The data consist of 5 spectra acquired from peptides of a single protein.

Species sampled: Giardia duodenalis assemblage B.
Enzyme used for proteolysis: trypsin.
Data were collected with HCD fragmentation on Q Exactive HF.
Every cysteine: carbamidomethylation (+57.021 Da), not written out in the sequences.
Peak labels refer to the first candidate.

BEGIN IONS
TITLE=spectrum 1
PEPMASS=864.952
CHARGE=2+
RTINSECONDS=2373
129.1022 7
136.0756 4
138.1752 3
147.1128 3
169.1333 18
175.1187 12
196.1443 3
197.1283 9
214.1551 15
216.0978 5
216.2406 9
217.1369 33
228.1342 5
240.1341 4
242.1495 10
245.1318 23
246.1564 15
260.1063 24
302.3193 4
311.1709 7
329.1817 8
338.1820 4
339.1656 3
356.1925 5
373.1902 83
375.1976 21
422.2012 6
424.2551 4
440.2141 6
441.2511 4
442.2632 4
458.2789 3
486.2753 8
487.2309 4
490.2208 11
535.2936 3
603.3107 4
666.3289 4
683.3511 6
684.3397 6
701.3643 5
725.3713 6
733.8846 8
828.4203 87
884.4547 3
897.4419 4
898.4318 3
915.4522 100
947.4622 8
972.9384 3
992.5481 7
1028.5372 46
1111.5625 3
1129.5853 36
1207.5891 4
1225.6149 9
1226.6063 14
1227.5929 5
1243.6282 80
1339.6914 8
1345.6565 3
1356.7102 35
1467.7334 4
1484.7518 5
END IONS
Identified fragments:
175.1187 → y1 +R
246.1564 → y2 +A
375.1976 → y3 +E
490.2208 → y4 +D
603.3107 → y5 +L
828.4203 → y7 +PQ
915.4522 → y8 +S
1028.5372 → y9 +L
1129.5853 → y10 +T
1243.6282 → y11 +N
1356.7102 → y12 +I
245.1318 → b2 +IM
373.1902 → b3 +Q
486.2753 → b4 +I
701.3643 → b6 +NT
897.4419 → y8-H2O
898.4318 → y8-NH3
1225.6149 → y11-H2O
1226.6063 → y11-NH3
1339.6914 → y12-NH3
1467.7334 → y13-NH3
733.8846 → y13-H2O^2+
683.3511 → b6-H2O
684.3397 → b6-NH3
884.4547 → b8-NH3
217.1369 → a2
458.2789 → a4
214.1551 → QI-CO internal
216.0978 → NT internal
228.1342 → IN internal
242.1495 → QI internal
260.1063 → MQ internal
311.1709 → INT-H2O internal
329.1817 → INT internal
356.1925 → QIN internal
442.2632 → INTL internal
487.2309 → MQIN internal
Candidate: IMQINTLSPQLDEAR [0.99]

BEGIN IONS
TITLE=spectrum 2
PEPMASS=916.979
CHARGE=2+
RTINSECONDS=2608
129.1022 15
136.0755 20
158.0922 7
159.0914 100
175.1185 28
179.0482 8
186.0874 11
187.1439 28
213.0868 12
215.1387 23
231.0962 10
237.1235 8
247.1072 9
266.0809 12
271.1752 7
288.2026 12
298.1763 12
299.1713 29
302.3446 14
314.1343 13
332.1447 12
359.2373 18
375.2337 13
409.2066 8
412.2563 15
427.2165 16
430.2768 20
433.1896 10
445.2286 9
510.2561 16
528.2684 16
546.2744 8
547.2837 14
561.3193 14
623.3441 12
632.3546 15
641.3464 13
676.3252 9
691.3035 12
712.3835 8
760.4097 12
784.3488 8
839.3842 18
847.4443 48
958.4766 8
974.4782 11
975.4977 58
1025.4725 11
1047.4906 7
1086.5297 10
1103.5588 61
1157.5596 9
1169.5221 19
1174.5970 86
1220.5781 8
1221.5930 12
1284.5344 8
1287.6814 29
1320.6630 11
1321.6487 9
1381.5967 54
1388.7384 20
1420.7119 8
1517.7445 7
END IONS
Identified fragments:
175.1185 → y1 +R
288.2026 → y2 +L
359.2373 → y3 +A
430.2768 → y4 +A
561.3193 → y5 +M
632.3546 → y6 +A
760.4097 → y7 +Q
847.4443 → y8 +S
975.4977 → y9 +Q
1103.5588 → y10 +Q
1174.5970 → y11 +A
1287.6814 → y12 +L
1388.7384 → y13 +T
215.1387 → b2 +TL
445.2286 → b4 +TE
546.2744 → b5 +T
158.0922 → y1-NH3
271.1752 → y2-NH3
958.4766 → y9-NH3
1086.5297 → y10-NH3
1157.5596 → y11-NH3
298.1763 → b3-H2O
427.2165 → b4-H2O
528.2684 → b5-H2O
641.3464 → b6-H2O
712.3835 → b7-H2O
187.1439 → a2
213.0868 → TE-H2O internal
231.0962 → TE internal
314.1343 → TET-H2O internal
332.1447 → TET internal
Candidate: TLTETLAQQSQAMAALR [0.99]

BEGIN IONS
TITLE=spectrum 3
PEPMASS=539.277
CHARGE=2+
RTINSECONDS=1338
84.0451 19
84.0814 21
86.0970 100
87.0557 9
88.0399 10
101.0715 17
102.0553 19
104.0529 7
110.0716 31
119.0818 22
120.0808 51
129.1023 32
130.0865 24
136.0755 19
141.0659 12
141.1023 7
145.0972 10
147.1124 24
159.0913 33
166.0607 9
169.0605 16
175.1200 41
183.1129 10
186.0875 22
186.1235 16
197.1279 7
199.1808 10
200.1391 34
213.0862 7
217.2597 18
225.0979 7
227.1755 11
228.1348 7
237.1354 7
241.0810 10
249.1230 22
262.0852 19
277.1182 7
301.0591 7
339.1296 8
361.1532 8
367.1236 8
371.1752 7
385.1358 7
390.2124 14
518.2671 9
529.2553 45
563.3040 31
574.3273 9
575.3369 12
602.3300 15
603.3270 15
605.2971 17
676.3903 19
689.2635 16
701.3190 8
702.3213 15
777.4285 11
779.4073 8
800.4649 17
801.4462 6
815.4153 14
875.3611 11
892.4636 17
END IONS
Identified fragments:
147.1124 → y1 +K
563.3040 → y5
676.3903 → y6 +I
777.4285 → y7 +T
892.4636 → y8 +D
186.0875 → b2 +AN
129.1023 → y1-H2O
130.0865 → y1-NH3
169.0605 → b2-NH3
385.1358 → b4-NH3
84.0451 → E-H2O immonium
84.0814 → K-NH3 immonium
86.0970 → L/I immonium
87.0557 → N immonium
88.0399 → D immonium
102.0553 → E immonium
Candidate: ANDTISSLEK [0.99]

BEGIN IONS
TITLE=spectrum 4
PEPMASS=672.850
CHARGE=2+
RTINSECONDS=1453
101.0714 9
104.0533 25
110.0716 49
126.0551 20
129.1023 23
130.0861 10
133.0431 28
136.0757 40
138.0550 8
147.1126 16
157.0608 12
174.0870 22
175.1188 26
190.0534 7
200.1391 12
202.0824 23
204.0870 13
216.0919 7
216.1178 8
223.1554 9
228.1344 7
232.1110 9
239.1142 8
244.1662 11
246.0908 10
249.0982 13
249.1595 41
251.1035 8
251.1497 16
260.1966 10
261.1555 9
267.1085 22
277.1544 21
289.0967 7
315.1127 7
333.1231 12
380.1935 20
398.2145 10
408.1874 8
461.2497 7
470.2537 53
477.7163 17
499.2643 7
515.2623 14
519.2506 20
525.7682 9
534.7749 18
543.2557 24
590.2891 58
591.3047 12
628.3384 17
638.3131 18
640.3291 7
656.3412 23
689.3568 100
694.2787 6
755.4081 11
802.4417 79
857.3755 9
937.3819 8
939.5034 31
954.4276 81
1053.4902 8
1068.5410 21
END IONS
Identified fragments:
175.1188 → y1 +R
519.2506 → y4 +SQE
590.2891 → y5 +A
689.3568 → y6 +V
802.4417 → y7 +L
939.5034 → y8 +H
470.2537 → y8^2+
1068.5410 → y9 +E
534.7749 → y9^2+
277.1544 → b2 +YL
543.2557 → b4 +EH
656.3412 → b5 +L
755.4081 → b6 +V
461.2497 → y8-H2O^2+
525.7682 → y9-H2O^2+
249.1595 → a2
515.2623 → a4
223.1554 → HL-CO internal
239.1142 → EH-CO internal
249.0982 → EH-H2O internal
251.1497 → HL internal
267.1085 → EH internal
380.1935 → LEH internal
101.0714 → Q immonium
110.0716 → H immonium
136.0757 → Y immonium
Candidate: YLEHLVASQER [0.99]
Likely interfering peptide: NSMNIDGACVPNDETHNK (3+), giving y1 147.1126, b2 202.0824, y2 261.1555, b3 333.1231, y3 398.2145, y4 499.2643, y7 857.3755, y8 954.4276, y9 1053.4902

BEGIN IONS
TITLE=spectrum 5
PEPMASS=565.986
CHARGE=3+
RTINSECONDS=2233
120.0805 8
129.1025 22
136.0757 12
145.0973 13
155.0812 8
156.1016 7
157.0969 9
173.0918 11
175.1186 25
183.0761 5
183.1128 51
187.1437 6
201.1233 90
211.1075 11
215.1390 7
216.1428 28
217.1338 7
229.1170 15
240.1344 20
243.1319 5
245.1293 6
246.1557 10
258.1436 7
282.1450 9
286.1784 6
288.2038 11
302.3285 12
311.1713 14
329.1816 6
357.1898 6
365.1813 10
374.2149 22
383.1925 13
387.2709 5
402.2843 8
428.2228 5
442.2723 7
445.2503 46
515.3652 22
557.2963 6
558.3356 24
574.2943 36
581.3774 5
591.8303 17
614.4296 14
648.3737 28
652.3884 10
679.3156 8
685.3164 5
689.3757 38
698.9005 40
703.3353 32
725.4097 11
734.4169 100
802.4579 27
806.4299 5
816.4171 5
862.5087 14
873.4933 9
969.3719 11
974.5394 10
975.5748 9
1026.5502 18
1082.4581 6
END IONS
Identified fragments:
175.1186 → y1 +R
246.1557 → y2 +A
374.2149 → y3 +Q
445.2503 → y4 +A
574.2943 → y5 +E
703.3353 → y6 +E
816.4171 → y7 +L
1026.5502 → y9 +PL
591.8303 → y10^2+ +R
648.3737 → y11^2+ +I
698.9005 → y12^2+ +T
734.4169 → y13^2+ +A
229.1170 → b2 +EV
357.1898 → y3-NH3
428.2228 → y4-NH3
685.3164 → y6-H2O
725.4097 → y13-H2O^2+
211.1075 → b2-H2O
282.1450 → b3-H2O
383.1925 → b4-H2O
862.5087 → b8-H2O
201.1233 → a2
145.0973 → AT-CO internal
155.0812 → AT-H2O internal
173.0918 → AT internal
187.1437 → TI-CO internal
215.1390 → TI internal
243.1319 → LE internal
Candidate: EVATIRPLLEEAQAR [0.99]

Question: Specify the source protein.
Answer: Coiled-coil protein/Viral A-type inclusion protein repeat protein (QR46_4310, A0A132NNV1).